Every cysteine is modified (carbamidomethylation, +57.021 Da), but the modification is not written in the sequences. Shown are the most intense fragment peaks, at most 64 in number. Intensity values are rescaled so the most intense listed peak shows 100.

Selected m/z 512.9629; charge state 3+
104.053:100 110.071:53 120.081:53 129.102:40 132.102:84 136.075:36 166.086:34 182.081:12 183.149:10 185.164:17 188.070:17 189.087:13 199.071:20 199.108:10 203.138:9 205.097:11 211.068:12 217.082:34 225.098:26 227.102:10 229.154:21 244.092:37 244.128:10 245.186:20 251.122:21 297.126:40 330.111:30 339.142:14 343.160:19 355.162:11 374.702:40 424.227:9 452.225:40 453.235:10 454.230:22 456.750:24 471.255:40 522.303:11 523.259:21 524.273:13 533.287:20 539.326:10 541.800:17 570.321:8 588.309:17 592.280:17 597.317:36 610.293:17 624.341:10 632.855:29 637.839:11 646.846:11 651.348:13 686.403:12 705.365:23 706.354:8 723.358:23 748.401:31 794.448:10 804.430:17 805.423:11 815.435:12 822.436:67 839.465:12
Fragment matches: 132.102: y1 +L, 245.186: y2 +I, 225.098: b2 +HS, 339.142: b3 +N, 452.225: b4 +I, 523.259: b5 +A, 610.293: b6 +S, 533.287: b10 2+, 597.317: b11 2+ +Q, 646.846: b12 2+ +V, 592.280: b6-H2O, 705.365: b7-H2O, 706.354: b7-NH3, 804.430: b8-H2O, 805.423: b8-NH3, 588.309: b11-H2O 2+, 637.839: b12-H2O 2+, 424.227: a4, 343.160: DQV internal, 471.255: VKDQ internal, 110.071: immonium H
Interpretation: HSNIASLVKDQVIL (99%)
Mods: none
Theoretical neutral mass: 1535.8671 Da
Precursor error: -0.2 ppm
Observed mass: 1535.867 Da
Order taken from the database: H1-S2, L7-D10

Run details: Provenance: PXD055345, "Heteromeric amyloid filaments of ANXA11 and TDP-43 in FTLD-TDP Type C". The biological source of the sample is Homo sapiens. The sample: material: prefrontal cortex, sarkosyl-insoluble filament extract; clinical group: FTLD-TDP type C; extract: sarkosyl-insoluble, chymotrypsin digest; fraction: 1. Proteins were digested with chymotrypsin. Spectra from Q Exactive Plus, fragmentation method HCD.